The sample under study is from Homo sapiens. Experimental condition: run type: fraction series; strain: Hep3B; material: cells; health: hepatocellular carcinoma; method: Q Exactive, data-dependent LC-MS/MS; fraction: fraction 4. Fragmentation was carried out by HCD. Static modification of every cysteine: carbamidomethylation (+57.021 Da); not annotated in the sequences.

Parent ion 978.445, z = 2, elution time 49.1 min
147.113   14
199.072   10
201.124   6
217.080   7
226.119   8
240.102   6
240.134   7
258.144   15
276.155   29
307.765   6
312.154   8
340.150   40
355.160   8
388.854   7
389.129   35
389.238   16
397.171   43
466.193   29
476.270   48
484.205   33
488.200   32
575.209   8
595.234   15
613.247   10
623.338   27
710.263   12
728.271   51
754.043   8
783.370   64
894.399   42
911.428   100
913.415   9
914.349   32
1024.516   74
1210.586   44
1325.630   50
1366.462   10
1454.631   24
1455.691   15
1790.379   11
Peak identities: y1 +K at 147.113, y2 +E at 276.155, y3 +I at 389.238, y4 +S at 476.270, y5 +F at 623.338, y6 +C at 783.370, y7 +Q at 911.428, y8 +I at 1024.516, y9 +W at 1210.586, y10 +D at 1325.630, y2-H2O at 258.144, y7-NH3 at 894.399, b3-NH3 at 340.150, b4-NH3 at 397.171, b5-NH3 at 484.205, b6-NH3 at 613.247, b7-NH3 at 728.271, b8-NH3 at 914.349, internal-SE-H2O at 199.072, internal-SI at 201.124, internal-SE at 217.080, internal-GSED at 389.129
Possible identities:
* QEVGSEDWIQCFSIEK at M+1 (fairly confident)
Molecular formula: C85H127N21O30S; Share of listed intensity explained: 78%; Bond coverage: 10 of 15; Neutral mass: 1954.875 Da (M+1 peak)